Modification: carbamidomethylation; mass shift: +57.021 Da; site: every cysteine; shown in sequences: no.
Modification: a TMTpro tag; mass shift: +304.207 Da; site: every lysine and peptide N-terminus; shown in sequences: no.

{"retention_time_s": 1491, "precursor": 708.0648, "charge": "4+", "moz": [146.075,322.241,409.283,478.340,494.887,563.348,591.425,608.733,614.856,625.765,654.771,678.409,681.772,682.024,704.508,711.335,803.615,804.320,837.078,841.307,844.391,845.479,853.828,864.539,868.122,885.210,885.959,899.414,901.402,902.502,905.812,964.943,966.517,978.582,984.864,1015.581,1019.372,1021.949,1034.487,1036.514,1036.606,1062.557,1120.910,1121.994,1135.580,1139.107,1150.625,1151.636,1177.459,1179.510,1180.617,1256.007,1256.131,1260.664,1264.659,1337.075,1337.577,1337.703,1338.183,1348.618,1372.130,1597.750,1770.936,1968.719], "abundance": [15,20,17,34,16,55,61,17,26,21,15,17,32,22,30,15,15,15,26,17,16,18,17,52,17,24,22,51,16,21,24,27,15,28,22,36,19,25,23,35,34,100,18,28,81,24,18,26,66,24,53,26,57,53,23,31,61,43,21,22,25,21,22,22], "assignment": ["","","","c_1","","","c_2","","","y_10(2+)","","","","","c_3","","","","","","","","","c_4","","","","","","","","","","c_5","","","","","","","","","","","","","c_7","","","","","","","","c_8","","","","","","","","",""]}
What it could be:
1. RLLCNGDNDCGDQSDEANCRR 0.90
Modified residues: only the fixed ones
Chemical formula: C101[13C]7H178N38[15N]2O43S3
Calculated monoisotopic mass: 2828.2309 Da
Mass error: -0.3 ppm
Intensity explained: 14%
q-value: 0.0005
Protein match: Complement component C8 beta chain (C8B, P07358)
Protein positions: 137-157
Species: Homo sapiens
Observed mass: 2828.230 Da
Order not fixed by the main ion series: G6-D7, D9-G11, D12-R21

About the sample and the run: Sample from Homo sapiens. Sample conditions: material: aortic valve leaflet; extract: guanidine HCl extract, glycopeptide enriched (HILIC-Z); multiplexed groups: control valve, noncalcified and calcified regions of diseased valve, pooled reference. Protein digestion was performed with trypsin. Instrument: Orbitrap Ascend; fragmentation: EThcD.